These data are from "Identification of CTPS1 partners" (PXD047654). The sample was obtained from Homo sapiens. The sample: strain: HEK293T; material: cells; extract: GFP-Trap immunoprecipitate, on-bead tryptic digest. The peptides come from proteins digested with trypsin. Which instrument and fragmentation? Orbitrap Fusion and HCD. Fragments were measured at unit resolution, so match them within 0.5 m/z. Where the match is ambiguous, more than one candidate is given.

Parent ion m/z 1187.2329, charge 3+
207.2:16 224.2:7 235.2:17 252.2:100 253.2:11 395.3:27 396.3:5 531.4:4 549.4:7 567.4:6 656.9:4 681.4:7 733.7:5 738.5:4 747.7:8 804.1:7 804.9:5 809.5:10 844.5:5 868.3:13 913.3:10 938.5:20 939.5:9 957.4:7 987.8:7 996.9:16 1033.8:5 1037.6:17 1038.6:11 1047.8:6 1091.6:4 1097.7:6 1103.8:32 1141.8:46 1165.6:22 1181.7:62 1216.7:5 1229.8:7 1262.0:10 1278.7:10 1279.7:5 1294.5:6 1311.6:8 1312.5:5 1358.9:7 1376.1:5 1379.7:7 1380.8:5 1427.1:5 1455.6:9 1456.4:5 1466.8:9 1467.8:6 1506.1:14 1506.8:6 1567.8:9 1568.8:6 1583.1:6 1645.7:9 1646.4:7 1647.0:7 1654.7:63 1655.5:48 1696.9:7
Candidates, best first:
  HNPTVTGHQEQTYLQ(deam)KETSTLQVEQNGDYGR - 65%
  HNPTVTGHQEQ(deam)TYLQKETSTLQVEQNGDYGR - 15%
  HNPTVTGHQ(deam)EQTYLQKETSTLQVEQNGDYGR - 15%
Source protein: La-related protein 4 (LARP4, Q71RC2) | Position in protein: 413-443 | Organism: Homo sapiens | Neutral mass: 3558.677 Da
Peak assignments for the first candidate:
m/z 395.3: y3
m/z 567.4: y5
m/z 681.4: y6
m/z 809.5: y7
m/z 938.5: y8
m/z 1037.6: y9
m/z 1165.6: y10
m/z 1278.7: y11
m/z 1379.7: y12
m/z 1466.8: y13
m/z 1567.8: y14
m/z 1696.9: y15
m/z 913.3: y16++
m/z 1358.9: y23++
m/z 1455.6: y25++
m/z 1506.1: y26++
m/z 1654.7: y29++
m/z 1103.8: y29+++
m/z 252.2: b2
m/z 549.4: b5
m/z 844.5: b8
m/z 1229.8: b11
m/z 747.7: b13++
m/z 804.1: b14++
m/z 868.3: b15++
m/z 996.9: b17++
m/z 1047.8: b18++
m/z 1141.8: b20++
m/z 1262.0: b22++
m/z 235.2: b2-NH3
m/z 531.4: b5-H2O
m/z 224.2: a2
m/z 1181.7: precursor-H2O+++
m/z 396.3: y3 iso1
m/z 939.5: y8 iso1
m/z 1038.6: y9 iso1
m/z 1279.7: y11 iso1
m/z 1380.8: y12 iso1
m/z 1467.8: y13 iso1
m/z 1568.8: y14 iso1